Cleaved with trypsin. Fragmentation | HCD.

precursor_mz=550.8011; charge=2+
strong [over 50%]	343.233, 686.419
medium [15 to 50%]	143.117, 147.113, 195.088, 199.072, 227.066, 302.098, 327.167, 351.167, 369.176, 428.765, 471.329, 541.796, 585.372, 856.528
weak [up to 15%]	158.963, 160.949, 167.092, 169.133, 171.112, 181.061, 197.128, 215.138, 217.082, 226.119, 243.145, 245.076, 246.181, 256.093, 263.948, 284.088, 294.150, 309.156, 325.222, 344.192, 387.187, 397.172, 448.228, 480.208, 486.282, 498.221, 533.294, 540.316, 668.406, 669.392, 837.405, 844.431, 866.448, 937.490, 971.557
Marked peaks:
* 147.113 = y1+
* 246.181 = y2+
* 343.233 = y3+
* 471.329 = y4+
* 585.372 = y5+
* 686.419 = y6+
* 856.528 = y8+
* 428.765 = y8++
* 971.557 = y9+
* 486.282 = y9++
* 245.076 = b2+
* 302.098 = b3+
* 325.222 = y3-H2O+
* 668.406 = y6-H2O+
* 669.392 = y6-NH3+
* 227.066 = b2-H2O+
* 284.088 = b3-H2O+
* 397.172 = b4-H2O+
* 498.221 = b5-H2O+
* 837.405 = b8-H2O+
* 217.082 = a2+
* 541.796 = prec-H2O++
* 143.117 = int(GL-CO)
* 169.133 = int(PV-CO)
* 171.112 = int(GL)
* 197.128 = int(PV)
* 215.138 = int(LT)
* 243.145 = int(NK)
* 344.192 = int(TNK)
* 387.187 = int(DGLT)
Top candidate: EDGLTNKPVK
P(correct): 0.99
Modifications: none
Formula: C47H81N13O17
Calculated mass: 1099.5873 Da
Intensity explained: 75%
Taxon: Bdellovibrio bacteriovorus
Stretches of unproven order: none